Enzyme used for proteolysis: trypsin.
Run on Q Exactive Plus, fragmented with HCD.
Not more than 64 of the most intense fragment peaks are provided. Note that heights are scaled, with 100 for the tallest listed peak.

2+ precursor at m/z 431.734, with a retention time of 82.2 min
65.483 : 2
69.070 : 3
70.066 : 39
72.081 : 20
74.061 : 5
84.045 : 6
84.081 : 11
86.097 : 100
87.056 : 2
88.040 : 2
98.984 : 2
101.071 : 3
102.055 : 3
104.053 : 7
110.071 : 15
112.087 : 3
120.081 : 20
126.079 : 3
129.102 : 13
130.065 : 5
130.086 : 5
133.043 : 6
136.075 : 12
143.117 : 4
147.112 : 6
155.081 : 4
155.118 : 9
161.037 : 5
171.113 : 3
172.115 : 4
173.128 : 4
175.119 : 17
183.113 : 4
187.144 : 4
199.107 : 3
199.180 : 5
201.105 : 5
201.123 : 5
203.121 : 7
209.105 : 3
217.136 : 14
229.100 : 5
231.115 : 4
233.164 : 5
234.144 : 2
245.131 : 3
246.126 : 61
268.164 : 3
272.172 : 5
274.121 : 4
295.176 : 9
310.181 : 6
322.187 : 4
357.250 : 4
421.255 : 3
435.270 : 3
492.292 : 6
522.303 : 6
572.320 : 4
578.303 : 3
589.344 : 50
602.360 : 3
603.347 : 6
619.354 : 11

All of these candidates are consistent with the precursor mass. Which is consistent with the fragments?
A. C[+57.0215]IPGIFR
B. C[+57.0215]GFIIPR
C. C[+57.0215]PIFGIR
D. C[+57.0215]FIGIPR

A: C[+57.0215]IPGIFR.

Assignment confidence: 99%
Peaks accounted for:
175.119	y1 +R
322.187	y2 +F
435.270	y3 +I
492.292	y4 +G
589.344	y5 +P
295.176	y5^2
274.121	b2 +C[+57.0215]I
572.320	y5-NH3
133.043	a1
246.126	a2
143.117	int GI-CO
155.081	int PG
171.113	int GI
268.164	int IPG
70.066	immonium P
86.097	immonium L/I
112.087	immonium R-NH3
120.081	immonium F